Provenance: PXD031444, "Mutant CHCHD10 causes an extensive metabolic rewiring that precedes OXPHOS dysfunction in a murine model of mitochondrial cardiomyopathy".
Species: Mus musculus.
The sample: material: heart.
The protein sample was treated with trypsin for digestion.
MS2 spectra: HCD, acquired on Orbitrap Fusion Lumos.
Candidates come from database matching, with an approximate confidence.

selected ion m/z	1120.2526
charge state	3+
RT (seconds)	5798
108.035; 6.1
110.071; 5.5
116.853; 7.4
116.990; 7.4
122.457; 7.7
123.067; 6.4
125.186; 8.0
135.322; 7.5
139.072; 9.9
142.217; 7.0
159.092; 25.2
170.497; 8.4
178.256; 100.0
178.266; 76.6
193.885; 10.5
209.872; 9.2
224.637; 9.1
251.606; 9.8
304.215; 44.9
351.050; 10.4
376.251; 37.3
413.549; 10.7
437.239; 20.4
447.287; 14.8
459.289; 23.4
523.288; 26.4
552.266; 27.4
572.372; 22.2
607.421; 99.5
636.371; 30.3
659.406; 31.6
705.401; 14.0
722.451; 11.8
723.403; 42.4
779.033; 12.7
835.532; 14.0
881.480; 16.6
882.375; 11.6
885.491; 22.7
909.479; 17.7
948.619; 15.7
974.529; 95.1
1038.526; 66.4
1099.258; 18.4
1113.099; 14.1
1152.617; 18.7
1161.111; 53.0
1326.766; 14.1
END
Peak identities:
| m/z | ion |
|---|---|
| 159.092 | imm. W |
| 304.215 | y2++ |
| 376.251 | b1+ |
| 437.239 | int(EPPL) |
| 459.289 | b2-CH4SO+ |
| 523.288 | b2+ |
| 552.266 | int(PPLED) |
| 572.372 | b3-CH4SO+ |
| 607.421 | y2+ |
| 636.371 | b3+ |
| 659.406 | b4-CH4SO+ |
| 705.401 | b4-H2O+ |
| 722.451 | y3+ |
| 723.403 | b4+ |
| 835.532 | y4+ |
| 885.491 | y13++ |
| 909.479 | b5+ |
| 948.619 | y5+ |
| 974.529 | b6-CH4SO+ |
| 1038.526 | b6+ |
| 1152.617 | y18-NH3++ |
| 1161.111 | y18++ |
| 1326.766 | y8+ |
ID: [TMTpro]-AM[Oxidation]LSWEPPLEDGGSEITNYIIDK[TMTpro]R
Match confidence: 99%
PTMs: a TMTpro tag on the N-terminus, oxidation on M2 and a TMTpro tag on K23; Precursor mass error: -1.6 ppm; Explained intensity: 66%; Bonds covered: 12 of 23; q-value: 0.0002; Taxon: Mus musculus; Measured neutral mass: 3357.736 Da